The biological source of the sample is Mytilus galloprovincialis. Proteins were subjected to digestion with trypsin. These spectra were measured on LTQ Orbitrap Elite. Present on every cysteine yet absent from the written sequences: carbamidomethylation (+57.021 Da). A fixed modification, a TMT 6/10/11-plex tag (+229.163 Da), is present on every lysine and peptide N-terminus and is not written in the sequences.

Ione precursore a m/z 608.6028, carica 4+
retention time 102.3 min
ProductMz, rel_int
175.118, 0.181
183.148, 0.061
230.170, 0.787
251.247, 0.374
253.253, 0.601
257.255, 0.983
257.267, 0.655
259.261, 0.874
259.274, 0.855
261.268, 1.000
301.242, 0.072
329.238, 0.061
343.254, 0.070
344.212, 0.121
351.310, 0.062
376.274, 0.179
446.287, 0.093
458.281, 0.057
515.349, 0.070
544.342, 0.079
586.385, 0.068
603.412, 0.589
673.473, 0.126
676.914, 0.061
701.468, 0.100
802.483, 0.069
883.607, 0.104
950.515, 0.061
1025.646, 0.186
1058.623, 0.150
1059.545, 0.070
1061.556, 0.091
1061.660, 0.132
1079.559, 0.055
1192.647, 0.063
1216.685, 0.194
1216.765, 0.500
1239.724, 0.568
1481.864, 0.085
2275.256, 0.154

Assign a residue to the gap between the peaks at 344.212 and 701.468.
Between the peaks lies a gap of 357.256, matching lysine (K) with a TMT 6/10/11-plex tag, for which the residue mass is 357.258.

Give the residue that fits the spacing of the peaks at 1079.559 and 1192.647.
The gap amounts to 113.088; the matching residue is leucine or isoleucine (L/I) at residue mass 113.084.

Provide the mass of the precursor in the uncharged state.
2430.382 Da, obtained as 4 × (m/z − 1.00728).

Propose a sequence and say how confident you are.
NKPINVDIEMTN(deam)AKR [98%]

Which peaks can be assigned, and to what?
175.12 = y(1)+, 230.17 = whole tag, 344.21 = b(1)+, 515.35 = y(2)-NH3+, 586.39 = y(3)-NH3+, 603.41 = y(3)+, 673.47 = a(2)+, 676.91 = b(8)++, 701.47 = b(2)+, 950.52 = y(6)+, 1025.65 = b(5)+, 1061.56 = y(7)-H2O+, 1079.56 = y(7)+, 1192.65 = y(8)+, 1239.72 = b(7)+, 1481.86 = b(9)+

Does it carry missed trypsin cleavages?
Number missed: 1, directly after K14.

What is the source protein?
Vitellinogen open beta-sheet domain-containing protein (MGAL_10B011716, A0A8B6HL13), residues 1467 to 1481.

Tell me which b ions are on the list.
b1, b2, b5, b7, b8 and b9.